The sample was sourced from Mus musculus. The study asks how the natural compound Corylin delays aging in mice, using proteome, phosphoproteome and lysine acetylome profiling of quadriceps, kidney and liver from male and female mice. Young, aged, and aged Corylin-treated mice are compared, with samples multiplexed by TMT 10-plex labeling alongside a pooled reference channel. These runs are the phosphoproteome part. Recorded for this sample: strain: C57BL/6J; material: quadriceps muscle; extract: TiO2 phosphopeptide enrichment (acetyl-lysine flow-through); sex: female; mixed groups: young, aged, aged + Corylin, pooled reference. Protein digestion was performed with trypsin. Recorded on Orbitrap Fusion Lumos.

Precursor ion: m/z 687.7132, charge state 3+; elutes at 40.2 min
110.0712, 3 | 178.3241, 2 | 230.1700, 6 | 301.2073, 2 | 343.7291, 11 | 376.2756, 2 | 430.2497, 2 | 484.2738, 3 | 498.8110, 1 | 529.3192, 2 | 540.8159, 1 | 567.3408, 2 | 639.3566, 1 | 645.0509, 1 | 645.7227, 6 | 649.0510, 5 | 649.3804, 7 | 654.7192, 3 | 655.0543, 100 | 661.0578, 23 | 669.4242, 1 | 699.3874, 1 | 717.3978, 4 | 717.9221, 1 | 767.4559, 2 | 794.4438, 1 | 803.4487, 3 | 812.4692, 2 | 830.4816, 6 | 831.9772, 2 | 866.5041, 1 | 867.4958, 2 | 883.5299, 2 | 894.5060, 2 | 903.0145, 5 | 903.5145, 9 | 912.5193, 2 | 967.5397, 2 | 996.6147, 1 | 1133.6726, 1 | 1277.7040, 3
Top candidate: [TMT6plex]-AEVSTIHLQS[Phospho]PGRK[TMT6plex]
Estimated confidence: 0.99
Modified residues: a TMT 6/10/11-plex tag on the N-terminus, phosphorylation on S10 and a TMT 6/10/11-plex tag on K14
Chemical formula: C81[13C]8H152N23[15N]2O28P
Theoretical neutral mass: 2060.1185 Da
Mass error: -0.4 ppm
Matched intensity: 70%
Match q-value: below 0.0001
Source protein: Synemin (Synm, Q70IV5)
Location: 590-603
Species: Mus musculus
Neutral mass: 2060.118 Da
Annotated peaks:
* 376.2756 = y1
* 343.7291 = y4++
* 301.2073 = b1
* 430.2497 = b2
* 529.3192 = b3
* 717.3978 = b5
* 830.4816 = b6
* 967.5397 = b7
* 484.2738 = b7++
* 540.8159 = b8++
* 669.4242 = y4-NH3
* 883.5299 = y6-H3PO4
* 996.6147 = y7-H3PO4
* 498.8110 = y7-H3PO4++
* 1133.6726 = y8-H3PO4
* 567.3408 = y8-H3PO4++
* 717.9221 = y11-H3PO4++
* 767.4559 = y12-H3PO4++
* 831.9772 = y13-H3PO4++
* 699.3874 = b5-H2O
* 812.4692 = b6-H2O
* 1277.7040 = b10-H3PO4
* 639.3566 = b10-H3PO4++
* 794.4438 = b13-H3PO4++
* 655.0543 = precursor-H3PO4+++
* 110.0712 = immonium H
* 230.1700 = intact tag